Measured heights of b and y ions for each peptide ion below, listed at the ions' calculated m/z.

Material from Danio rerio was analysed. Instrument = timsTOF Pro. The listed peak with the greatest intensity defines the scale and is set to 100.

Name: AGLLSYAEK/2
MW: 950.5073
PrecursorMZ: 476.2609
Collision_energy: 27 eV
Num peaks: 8
242.150 44 b3
276.155 32 y2
347.193 28 y3
510.256 34 y4
597.288 100 y5
710.372 71 y6
805.409 15 b8
880.477 21 y8

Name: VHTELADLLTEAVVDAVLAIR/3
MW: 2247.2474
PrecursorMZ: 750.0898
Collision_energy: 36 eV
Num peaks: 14
472.324 14 y4
571.393 55 y5
642.430 42 y6
647.338 57 b12²⁺
757.457 100 y7
766.373 58 b7
803.920 12 b15²⁺
839.438 51 b16²⁺
856.525 39 y8
879.457 62 b8
955.594 17 y9
992.541 36 b9
1026.631 45 y10
1293.668 30 b12

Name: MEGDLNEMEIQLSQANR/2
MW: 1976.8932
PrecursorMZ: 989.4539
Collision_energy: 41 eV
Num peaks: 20
261.090 19 b2
289.162 19 y2
360.199 50 y3
433.139 37 b4
488.258 39 y4
546.223 37 b5
575.290 50 y5
660.266 49 b6
688.374 100 y6
789.308 65 b7
816.432 40 y7
920.349 18 b8
929.516 34 y8
1049.391 10 b9
1058.559 23 y9
1162.475 19 b10
1189.599 10 y10
1290.534 23 b11
1318.642 34 y11
1403.618 38 b12

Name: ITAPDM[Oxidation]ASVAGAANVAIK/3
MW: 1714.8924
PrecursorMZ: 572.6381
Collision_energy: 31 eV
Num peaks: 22
215.139 20 b2
260.197 43 y2
286.176 7 b3
331.234 81 y3
343.713 33 y7²⁺
372.224 56 y8²⁺
407.743 52 y9²⁺
430.302 33 y4
498.256 51 b5
544.345 39 y5
615.382 37 y6
645.291 47 b6
686.420 10 y7
715.869 33 y15²⁺
716.328 31 b7
743.441 29 y8
803.360 36 b8
814.478 100 y9
902.429 36 b9
913.547 39 y10
1030.487 21 b11
1286.604 15 b14

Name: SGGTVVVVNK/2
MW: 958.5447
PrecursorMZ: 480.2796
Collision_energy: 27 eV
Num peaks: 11
261.156 60 y2
360.224 29 y3
402.198 32 b5
459.293 69 y4
501.267 41 b6
558.361 100 y5
600.335 23 b7
657.429 67 y6
758.477 56 y7
815.499 27 y8
872.520 10 y9

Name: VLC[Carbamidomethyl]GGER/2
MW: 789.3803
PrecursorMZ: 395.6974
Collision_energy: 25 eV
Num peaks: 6
304.162 6 y2
361.183 17 y3
418.204 17 y4
487.233 9 b5
578.235 100 y5
691.319 33 y6